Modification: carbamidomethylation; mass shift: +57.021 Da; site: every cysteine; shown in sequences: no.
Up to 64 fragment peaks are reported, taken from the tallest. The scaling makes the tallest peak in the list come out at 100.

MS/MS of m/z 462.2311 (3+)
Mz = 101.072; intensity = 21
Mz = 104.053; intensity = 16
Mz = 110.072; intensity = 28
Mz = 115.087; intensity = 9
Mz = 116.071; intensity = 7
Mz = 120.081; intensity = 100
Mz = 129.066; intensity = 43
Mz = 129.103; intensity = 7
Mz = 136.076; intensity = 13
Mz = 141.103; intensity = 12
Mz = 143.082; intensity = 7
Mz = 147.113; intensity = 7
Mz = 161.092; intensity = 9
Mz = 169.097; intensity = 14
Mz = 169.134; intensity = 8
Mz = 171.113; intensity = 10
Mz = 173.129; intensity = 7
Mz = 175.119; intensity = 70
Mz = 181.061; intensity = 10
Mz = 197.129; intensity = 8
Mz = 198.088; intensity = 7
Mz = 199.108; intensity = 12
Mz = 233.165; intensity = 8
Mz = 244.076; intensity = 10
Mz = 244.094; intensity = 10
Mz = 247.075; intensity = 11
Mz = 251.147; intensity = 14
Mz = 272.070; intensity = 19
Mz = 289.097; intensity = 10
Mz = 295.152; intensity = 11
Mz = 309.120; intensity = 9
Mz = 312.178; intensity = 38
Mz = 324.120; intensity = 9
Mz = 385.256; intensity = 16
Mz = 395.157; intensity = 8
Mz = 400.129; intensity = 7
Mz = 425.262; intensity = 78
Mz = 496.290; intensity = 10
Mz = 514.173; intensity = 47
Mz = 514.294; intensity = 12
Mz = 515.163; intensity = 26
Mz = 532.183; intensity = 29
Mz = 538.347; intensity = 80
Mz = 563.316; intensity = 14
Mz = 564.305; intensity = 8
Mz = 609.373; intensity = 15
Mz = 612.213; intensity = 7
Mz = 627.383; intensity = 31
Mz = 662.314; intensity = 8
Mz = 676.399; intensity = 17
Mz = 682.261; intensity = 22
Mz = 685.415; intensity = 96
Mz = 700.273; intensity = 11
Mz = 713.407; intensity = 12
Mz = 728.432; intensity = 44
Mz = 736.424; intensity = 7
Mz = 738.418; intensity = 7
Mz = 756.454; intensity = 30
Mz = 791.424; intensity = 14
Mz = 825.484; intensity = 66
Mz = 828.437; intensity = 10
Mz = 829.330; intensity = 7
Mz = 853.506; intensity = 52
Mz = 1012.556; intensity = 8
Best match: QCQDPAFLLHR, high
PTMs: only the fixed ones | Precursor error: -0.2 ppm | Intensity explained: 58% | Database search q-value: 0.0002 | Protein match: NAD-dependent malic enzyme (SRIMR7_13035, A0ABY3YYS3) | Protein positions: 36-46 | Species: Streptomyces rimosus | Neutral mass: 1383.671 Da
Ions assigned:
101.072  a1
110.072  Imm-H
120.081  Imm-F
141.103  internal PA-CO
169.097  internal PA
175.119  y1
244.094  internal QD
272.070  b2-NH3
289.097  b2
295.152  y2-NH3
312.178  y2
400.129  b3-NH3
425.262  y3
514.173  b4-H2O
532.183  b4
538.347  y4
612.213  b5-NH3
682.261  b6-H2O
685.415  y5
700.273  b6
756.454  y6
829.330  b7-H2O
853.506  y7

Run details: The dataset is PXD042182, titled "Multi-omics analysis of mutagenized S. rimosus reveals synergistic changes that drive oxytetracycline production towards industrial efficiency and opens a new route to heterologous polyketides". The biological material was derived from Streptomyces rimosus subsp. rimosus. Conditions of this sample: material: cells. Enzymatic digestion was performed using trypsin. MS instrument: Q Exactive HF. These are deconvoluted peaks, so an ion of higher charge, the precursor included, can appear at its 1+ m/z.